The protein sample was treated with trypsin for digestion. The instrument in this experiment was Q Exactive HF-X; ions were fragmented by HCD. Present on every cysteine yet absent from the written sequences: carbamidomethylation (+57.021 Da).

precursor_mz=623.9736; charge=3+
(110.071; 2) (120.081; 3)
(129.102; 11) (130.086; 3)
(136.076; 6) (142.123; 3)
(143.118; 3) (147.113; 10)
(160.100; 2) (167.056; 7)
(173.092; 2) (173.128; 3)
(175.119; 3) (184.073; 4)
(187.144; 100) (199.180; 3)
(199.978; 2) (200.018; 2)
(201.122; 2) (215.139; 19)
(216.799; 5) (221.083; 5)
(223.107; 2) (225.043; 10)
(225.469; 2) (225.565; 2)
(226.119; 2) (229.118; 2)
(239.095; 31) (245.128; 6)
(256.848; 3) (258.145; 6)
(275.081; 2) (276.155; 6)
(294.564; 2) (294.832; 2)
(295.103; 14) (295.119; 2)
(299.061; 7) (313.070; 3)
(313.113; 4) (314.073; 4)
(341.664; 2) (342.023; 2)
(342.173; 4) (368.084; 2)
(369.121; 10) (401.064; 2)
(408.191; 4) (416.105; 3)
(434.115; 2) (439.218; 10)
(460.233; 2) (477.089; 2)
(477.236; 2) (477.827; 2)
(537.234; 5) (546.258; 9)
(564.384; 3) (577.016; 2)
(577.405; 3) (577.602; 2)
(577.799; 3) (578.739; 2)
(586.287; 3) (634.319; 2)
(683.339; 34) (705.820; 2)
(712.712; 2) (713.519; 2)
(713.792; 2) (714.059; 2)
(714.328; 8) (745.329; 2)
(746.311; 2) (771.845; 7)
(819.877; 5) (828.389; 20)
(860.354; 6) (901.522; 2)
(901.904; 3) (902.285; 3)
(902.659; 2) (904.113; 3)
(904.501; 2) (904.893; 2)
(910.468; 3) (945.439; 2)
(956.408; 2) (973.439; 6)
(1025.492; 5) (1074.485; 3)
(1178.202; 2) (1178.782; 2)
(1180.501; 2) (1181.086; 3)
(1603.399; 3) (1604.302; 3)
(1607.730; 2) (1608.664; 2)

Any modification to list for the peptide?
No modifications to list.

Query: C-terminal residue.
Lysine, written K.

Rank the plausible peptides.
TILDCNKDNIPFYEK [very strong]

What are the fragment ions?
* 120.081 = imm(F)
* 129.102 = y_1-H2O+
* 130.086 = y_1-NH3+
* 136.076 = imm(Y)
* 147.113 = y_1+
* 187.144 = a_2+
* 201.122 = int(LD-CO)
* 215.139 = b_2+
* 229.118 = int(LD)
* 245.128 = int(PF)
* 258.145 = y_2-H2O+
* 275.081 = int(CN)
* 276.155 = y_2+
* 342.173 = y_5++
* 408.191 = int(PFY)
* 439.218 = y_3+
* 537.234 = int(PFYE)
* 586.287 = y_4+
* 634.319 = y_10++
* 683.339 = y_5+
* 705.820 = y_11-NH3++
* 714.328 = y_11++
* 771.845 = y_12++
* 819.877 = y_13-NH3++
* 828.389 = y_13++
* 910.468 = y_7+
* 1025.492 = y_8+
* 1074.485 = b_9+

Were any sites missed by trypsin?
Yes: after K7 (1 in all).

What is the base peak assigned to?
m/z 187.144 = a_2+; the first 2 residues (TI), charge 1+, minus CO.